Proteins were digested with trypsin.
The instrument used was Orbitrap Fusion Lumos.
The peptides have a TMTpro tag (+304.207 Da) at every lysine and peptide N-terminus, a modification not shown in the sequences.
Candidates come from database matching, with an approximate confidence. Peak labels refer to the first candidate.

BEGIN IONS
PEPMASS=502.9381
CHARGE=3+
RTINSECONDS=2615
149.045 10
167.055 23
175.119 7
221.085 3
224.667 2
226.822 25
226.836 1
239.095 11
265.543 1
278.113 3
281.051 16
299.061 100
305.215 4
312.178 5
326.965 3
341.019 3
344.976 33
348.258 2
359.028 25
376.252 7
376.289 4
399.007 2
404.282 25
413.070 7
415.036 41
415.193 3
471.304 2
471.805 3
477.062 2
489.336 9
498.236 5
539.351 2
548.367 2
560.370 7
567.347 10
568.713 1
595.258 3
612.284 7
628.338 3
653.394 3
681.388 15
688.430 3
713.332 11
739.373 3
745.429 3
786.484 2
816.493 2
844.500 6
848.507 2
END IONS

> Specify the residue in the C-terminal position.
Residue: arginine (R).

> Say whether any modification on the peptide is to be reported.
None.

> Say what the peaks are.
b1 = 404.282; b3 = 681.388; y6 = 713.332; b2 = 567.347; y5 = 612.284; y1 = 175.119; y4 = 498.236; y2 = 312.178; a1 = 376.289; intact tag = 305.215; a3 = 653.394; y5-NH3 = 595.258; a2 = 539.351

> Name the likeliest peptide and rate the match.
- VYNITNGEHR, probability 0.99

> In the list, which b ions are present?
b1, b2 and b3.